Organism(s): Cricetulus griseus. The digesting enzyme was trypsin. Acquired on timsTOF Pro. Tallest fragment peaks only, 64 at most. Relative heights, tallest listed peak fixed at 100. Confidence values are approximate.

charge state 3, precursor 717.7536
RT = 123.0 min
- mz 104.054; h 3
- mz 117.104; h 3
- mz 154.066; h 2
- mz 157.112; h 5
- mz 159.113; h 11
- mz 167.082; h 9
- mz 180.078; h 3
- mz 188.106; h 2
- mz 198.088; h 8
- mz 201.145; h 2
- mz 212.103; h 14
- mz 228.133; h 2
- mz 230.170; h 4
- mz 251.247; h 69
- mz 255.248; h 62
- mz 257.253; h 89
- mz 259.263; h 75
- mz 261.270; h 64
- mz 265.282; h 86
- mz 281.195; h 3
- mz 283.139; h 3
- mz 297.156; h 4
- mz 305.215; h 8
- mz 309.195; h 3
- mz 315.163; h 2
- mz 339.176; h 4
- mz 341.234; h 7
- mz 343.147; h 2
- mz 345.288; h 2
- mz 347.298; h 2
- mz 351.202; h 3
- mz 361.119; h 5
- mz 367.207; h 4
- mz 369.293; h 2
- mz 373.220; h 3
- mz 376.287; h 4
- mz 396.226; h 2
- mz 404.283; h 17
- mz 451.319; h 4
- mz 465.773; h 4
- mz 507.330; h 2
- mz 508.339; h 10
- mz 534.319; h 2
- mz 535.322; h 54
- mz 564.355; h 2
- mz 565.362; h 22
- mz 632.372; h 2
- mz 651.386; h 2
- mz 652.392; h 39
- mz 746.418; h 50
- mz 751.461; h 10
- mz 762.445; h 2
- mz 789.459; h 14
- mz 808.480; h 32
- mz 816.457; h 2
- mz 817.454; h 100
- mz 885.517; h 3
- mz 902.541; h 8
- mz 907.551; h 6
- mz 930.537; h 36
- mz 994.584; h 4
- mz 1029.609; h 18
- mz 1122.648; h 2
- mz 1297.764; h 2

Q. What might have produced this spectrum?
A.
* [TMTpro]-VMPNAIVQSVGVSGGK[TMTpro]: almost certain

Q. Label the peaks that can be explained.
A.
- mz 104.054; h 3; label imm M
- mz 117.104; h 3; label ?
- mz 154.066; h 2; label ?
- mz 157.112; h 5; label ?
- mz 159.113; h 11; label ?
- mz 167.082; h 9; label ?
- mz 180.078; h 3; label ?
- mz 188.106; h 2; label ?
- mz 198.088; h 8; label ?
- mz 201.145; h 2; label ?
- mz 212.103; h 14; label internal-PN
- mz 228.133; h 2; label internal-VQ
- mz 230.170; h 4; label ?
- mz 251.247; h 69; label ?
- mz 255.248; h 62; label ?
- mz 257.253; h 89; label ?
- mz 259.263; h 75; label ?
- mz 261.270; h 64; label ?
- mz 265.282; h 86; label ?
- mz 281.195; h 3; label ?
- mz 283.139; h 3; label internal-PNA
- mz 297.156; h 4; label internal-VQS-18
- mz 305.215; h 8; label tag ion
- mz 309.195; h 3; label ?
- mz 315.163; h 2; label internal-VQS
- mz 339.176; h 4; label ?
- mz 341.234; h 7; label ?
- mz 343.147; h 2; label ?
- mz 345.288; h 2; label ?
- mz 347.298; h 2; label ?
- mz 351.202; h 3; label ?
- mz 361.119; h 5; label ?
- mz 367.207; h 4; label ?
- mz 369.293; h 2; label ?
- mz 373.220; h 3; label ?
- mz 376.287; h 4; label a1
- mz 396.226; h 2; label internal-PNAI
- mz 404.283; h 17; label b1
- mz 451.319; h 4; label y1
- mz 465.773; h 4; label ?
- mz 507.330; h 2; label a2
- mz 508.339; h 10; label y2
- mz 534.319; h 2; label ?
- mz 535.322; h 54; label b2
- mz 564.355; h 2; label ?
- mz 565.362; h 22; label y3
- mz 632.372; h 2; label b3
- mz 651.386; h 2; label ?
- mz 652.392; h 39; label y4
- mz 746.418; h 50; label b4
- mz 751.461; h 10; label y5
- mz 762.445; h 2; label ?
- mz 789.459; h 14; label a5
- mz 808.480; h 32; label y6
- mz 816.457; h 2; label ?
- mz 817.454; h 100; label b5
- mz 885.517; h 3; label ?
- mz 902.541; h 8; label a6
- mz 907.551; h 6; label y7
- mz 930.537; h 36; label b6
- mz 994.584; h 4; label y8
- mz 1029.609; h 18; label b7
- mz 1122.648; h 2; label y9
- mz 1297.764; h 2; label ?

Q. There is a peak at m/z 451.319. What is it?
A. What appears at m/z 451.319 is y1, namely the last residue (K), charge 1+.

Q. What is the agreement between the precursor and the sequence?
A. The theoretical m/z is 717.7532, which gives an error of +0.5 ppm.

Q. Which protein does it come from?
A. Apoptosis-inducing factor 1, mitochondrial (H671_xg19977, A0A061HZ30), residues 383 to 398; it is shared, with other genes numbering 1.

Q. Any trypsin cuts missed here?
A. No, none.